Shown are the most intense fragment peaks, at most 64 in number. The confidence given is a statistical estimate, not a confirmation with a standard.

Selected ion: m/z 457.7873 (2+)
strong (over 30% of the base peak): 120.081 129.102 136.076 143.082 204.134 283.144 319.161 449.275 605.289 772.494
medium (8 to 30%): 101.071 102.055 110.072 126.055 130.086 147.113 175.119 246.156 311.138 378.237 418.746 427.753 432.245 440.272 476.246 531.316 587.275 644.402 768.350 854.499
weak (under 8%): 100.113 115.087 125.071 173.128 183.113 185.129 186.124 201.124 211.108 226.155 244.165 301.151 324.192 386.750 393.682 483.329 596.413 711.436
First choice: GVKVVIDGK (confidence 99%)
PTMs: none
Calculated monoisotopic mass: 913.5597 Da
Precursor error: +0.4 ppm
Bonds covered: 5 of 8
Residues the ladder does not order: G1-V4
Fragment matches: 449.275 [precursor-NH3(2+)], 204.134 [y2], 129.102 [a2], 319.161 [y3], 147.113 [y1], 432.245 [y4], 130.086 [y1-NH3], 531.316 [y5], 596.413 [b6], 186.124 [y2-H2O], 301.151 [y3-H2O], 483.329 [b5], 711.436 [b7]

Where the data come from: The proteins were cleaved with trypsin. For these measurements the instrument was Q Exactive.